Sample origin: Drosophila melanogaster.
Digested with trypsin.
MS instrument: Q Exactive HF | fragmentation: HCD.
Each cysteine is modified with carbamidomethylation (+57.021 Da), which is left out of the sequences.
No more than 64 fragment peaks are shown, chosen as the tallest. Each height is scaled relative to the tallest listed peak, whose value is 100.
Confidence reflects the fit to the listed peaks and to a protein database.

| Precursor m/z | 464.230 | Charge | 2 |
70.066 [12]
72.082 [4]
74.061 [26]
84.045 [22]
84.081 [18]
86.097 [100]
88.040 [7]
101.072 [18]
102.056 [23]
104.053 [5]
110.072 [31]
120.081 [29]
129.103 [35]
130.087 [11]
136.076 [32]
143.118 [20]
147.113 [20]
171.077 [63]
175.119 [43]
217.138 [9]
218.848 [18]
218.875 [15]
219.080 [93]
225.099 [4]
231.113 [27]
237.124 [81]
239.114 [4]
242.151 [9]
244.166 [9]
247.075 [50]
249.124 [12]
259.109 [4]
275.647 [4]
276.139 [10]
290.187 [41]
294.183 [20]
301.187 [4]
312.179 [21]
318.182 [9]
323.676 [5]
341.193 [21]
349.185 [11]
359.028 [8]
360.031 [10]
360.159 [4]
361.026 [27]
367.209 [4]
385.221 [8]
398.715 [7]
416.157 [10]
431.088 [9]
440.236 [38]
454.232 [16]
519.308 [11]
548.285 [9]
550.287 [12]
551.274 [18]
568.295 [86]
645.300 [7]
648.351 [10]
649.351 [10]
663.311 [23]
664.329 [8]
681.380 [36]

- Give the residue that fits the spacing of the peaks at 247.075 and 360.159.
  With a residue mass of 113.084, leucine or isoleucine (L/I) matches the gap of 113.084.

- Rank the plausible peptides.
  DMIQQHR - 0.99

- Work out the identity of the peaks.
  86.10 immonium L/I, 219.08 a_2, 568.30 y_4, 247.08 b_2, 175.12 y_1, 440.24 y_3, 681.38 y_5, 110.07 immonium H, 84.05 immonium Q-NH3, 341.19 y_5 2+, 312.18 y_2, 101.07 immonium Q, 551.27 y_4-NH3, 550.29 y_4-H2O, 276.14 y_4-NH3 2+, 242.15 internal IQ, 88.04 a_1, 104.05 immonium M, 360.16 b_3